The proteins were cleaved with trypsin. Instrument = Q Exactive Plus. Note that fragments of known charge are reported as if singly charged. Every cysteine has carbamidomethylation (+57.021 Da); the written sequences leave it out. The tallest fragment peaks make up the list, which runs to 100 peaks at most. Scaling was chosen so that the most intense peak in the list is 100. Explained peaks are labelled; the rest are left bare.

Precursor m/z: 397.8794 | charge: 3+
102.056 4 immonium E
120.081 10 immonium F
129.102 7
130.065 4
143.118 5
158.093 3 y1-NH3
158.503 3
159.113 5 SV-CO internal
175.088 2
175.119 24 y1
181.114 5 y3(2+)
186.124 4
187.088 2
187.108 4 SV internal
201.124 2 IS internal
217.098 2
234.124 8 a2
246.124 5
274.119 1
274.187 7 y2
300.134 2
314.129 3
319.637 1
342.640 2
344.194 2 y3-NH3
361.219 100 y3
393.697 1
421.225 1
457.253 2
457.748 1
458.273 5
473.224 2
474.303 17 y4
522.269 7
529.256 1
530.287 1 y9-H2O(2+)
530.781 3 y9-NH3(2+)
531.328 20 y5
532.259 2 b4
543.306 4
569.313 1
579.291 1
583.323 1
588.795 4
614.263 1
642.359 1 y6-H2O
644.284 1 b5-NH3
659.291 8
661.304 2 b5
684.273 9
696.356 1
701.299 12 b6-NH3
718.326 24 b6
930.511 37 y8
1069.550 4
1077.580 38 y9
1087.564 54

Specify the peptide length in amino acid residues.
10 residues in total.

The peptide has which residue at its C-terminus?
The residue is arginine (R).

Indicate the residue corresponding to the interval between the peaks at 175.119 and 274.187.
Peak-to-peak difference 99.068; matches valine (V), residue mass 99.068.

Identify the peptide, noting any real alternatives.
NFRNEGISVR
Confidence: confident, 99%